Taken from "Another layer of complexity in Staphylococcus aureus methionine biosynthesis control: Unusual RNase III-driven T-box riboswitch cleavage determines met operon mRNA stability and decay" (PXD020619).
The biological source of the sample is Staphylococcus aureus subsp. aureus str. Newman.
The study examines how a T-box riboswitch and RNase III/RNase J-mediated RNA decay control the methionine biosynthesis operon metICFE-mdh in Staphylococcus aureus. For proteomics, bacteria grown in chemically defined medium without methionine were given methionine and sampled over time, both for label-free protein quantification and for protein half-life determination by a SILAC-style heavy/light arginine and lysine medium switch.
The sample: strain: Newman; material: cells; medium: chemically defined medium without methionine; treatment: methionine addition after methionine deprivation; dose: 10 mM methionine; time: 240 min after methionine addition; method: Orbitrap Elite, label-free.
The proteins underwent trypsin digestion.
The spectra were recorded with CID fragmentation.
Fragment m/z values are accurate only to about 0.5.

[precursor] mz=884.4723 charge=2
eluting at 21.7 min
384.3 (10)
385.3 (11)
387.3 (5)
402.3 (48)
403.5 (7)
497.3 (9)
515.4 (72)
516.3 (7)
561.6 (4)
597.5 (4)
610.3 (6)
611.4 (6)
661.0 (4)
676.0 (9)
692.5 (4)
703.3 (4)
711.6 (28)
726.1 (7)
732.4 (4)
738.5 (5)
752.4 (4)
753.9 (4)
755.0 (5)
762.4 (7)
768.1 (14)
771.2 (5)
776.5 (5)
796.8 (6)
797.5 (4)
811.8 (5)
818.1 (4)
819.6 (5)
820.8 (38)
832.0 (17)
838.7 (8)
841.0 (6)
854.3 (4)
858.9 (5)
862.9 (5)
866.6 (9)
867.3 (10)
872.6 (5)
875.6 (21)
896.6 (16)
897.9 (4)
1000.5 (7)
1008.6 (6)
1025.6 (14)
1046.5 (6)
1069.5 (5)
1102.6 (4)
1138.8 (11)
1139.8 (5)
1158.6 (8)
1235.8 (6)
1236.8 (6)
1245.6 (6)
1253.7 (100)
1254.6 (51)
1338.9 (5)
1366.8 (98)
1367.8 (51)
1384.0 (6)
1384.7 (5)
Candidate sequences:
1. [+57.0215]-GRNPQTGKEIDIPASK | 60%
2. another sequence or form | 40%
Matched peaks:
b(11) 1253.7
b(12) 1366.8
y(5) 515.4
b(11) 13C 1254.6
b(12) 13C 1367.8
y(4) 402.3
b(6) 711.6
prec-H2O^2+ 875.6
b(8) 896.6
b(9) 1025.6
b(14)^2+ 768.1
b(10) 1138.8
b(3) 385.3
y(4)-H2O 384.3
y(5)-H2O 497.3
y(11) 1158.6
y(4) 13C 403.5
y(5) 13C 516.3
b(5) 610.3
b(11)-H2O 1235.8
b(11)-H2O 13C 1236.8
b(9)-NH3 1008.6
b(10) 13C 1139.8
y(8) 872.6
y(13)^2+ 692.5